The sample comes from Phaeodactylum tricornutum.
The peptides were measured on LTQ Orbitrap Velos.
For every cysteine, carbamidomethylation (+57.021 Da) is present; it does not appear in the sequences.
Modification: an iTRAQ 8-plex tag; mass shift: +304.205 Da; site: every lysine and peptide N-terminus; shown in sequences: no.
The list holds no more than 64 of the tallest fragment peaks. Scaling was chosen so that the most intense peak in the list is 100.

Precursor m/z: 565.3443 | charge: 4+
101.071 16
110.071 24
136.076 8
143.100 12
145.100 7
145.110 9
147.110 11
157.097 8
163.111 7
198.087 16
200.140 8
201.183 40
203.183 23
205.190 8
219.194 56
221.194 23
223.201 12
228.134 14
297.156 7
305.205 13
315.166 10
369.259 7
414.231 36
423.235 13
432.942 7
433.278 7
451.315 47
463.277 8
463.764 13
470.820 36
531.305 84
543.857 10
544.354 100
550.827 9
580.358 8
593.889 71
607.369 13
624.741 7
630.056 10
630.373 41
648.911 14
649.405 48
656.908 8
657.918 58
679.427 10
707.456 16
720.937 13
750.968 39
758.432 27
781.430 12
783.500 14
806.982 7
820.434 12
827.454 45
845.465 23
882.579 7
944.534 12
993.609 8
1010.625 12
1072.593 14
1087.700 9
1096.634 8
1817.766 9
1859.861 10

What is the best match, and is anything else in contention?
PEVQSVQVFGKK
Confidence: 99%

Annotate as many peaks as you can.
y(4)²⁺ (544.354); b(2) (531.305); y(5)²⁺ (593.889); y(6)²⁺ (657.918); y(6)-NH3²⁺ (649.405); y(1) (451.315); b(5)-H2O (827.454); b(3) (630.373); y(8)²⁺ (750.968); y(3)²⁺ (470.820); internal-VQSV (414.231); b(4) (758.432); b(5) (845.465); y(7)²⁺ (707.456); imm. Q (101.071); internal-VQ (228.134); b(7) (1072.593); b(6) (944.534); internal-VQS (315.166); y(4) (1087.700); internal-VQ-CO (200.140); internal-VQS-H2O (297.156)